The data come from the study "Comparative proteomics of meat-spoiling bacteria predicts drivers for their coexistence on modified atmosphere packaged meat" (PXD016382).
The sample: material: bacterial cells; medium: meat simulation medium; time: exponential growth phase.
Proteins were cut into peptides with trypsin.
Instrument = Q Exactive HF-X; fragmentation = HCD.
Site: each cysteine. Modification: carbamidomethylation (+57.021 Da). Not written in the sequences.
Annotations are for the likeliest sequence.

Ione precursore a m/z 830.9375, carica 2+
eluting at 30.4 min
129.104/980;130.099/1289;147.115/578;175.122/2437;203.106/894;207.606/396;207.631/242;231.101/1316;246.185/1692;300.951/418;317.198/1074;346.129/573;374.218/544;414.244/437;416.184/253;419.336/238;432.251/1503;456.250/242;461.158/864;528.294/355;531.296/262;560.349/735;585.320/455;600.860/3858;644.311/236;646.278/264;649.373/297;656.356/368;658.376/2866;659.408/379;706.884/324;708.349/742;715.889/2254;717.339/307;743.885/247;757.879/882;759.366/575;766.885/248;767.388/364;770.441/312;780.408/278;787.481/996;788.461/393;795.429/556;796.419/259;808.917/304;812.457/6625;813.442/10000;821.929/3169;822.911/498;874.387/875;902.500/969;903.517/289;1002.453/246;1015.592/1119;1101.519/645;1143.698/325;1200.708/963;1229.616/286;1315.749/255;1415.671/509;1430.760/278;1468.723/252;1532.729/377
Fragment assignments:
147.115 y1
246.185 y2
432.251 y4
560.349 y5
787.481 y7
902.500 y8
1015.592 y9
1143.698 y10
1200.708 y11
600.860 y11²⁺
1315.749 y12
658.376 y12²⁺
1430.760 y13
715.889 y13²⁺
780.408 y14²⁺
231.101 b2
346.129 b3
461.158 b4
646.278 b6
759.366 b7
874.387 b8
1002.453 b9
1101.519 b10
1229.616 b11
1415.671 b13
708.349 b13²⁺
757.879 b14²⁺
129.104 y1-H2O
414.244 y4-H2O
770.441 y7-NH3
649.373 y12-H2O²⁺
706.884 y13-H2O²⁺
203.106 a2
821.929 prec-H2O²⁺
416.184 int DN[+0.9840]GK
456.250 int LDQV
Putative IDs:
#1 TEDN[+0.9840]GKLDQVKGEVK (99%)
Theoretical neutral mass: 1659.8315 Da
Matched intensity: 53%
Bonds covered: 13 of 14
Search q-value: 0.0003
Organism: Carnobacterium divergens
Measured neutral mass: 1659.860 Da
Residues whose order the peaks leave open: G12-E13